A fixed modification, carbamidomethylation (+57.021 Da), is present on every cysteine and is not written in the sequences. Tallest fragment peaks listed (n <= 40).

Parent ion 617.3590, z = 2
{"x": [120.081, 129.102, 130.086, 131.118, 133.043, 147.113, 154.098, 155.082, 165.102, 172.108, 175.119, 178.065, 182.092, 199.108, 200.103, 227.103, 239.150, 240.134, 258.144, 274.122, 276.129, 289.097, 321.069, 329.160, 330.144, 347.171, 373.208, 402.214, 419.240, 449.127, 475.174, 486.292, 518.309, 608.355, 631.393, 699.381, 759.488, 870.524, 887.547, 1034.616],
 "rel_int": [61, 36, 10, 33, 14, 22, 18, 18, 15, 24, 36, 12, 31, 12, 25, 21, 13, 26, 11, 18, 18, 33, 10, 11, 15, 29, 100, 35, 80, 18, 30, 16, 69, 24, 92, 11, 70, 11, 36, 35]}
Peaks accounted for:
y1 175.119
y3 419.240
y4 518.309
y5 631.393
y6 759.488
y7 887.547
y8 1034.616
b2 200.103
b3 347.171
y3-NH3 402.214
y7-NH3 870.524
b2-H2O 182.092
b3-H2O 329.160
b3-NH3 330.144
b6-NH3 699.381
a2 172.108
prec-H2O²⁺ 608.355
immonium F 120.081
Call: QAFQKIVPFR
Chance of being right: 0.99
Error: +0.4 ppm; Share of listed intensity explained: 58%; Cleavages seen: 7 of 9; Observed mass: 1232.703 Da; Order not fixed by the main ion series: Q1-A2, P8-F9

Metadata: Sample conditions: run type: standard. Fragmentation mode: HCD. Sample: chemically synthesised peptides.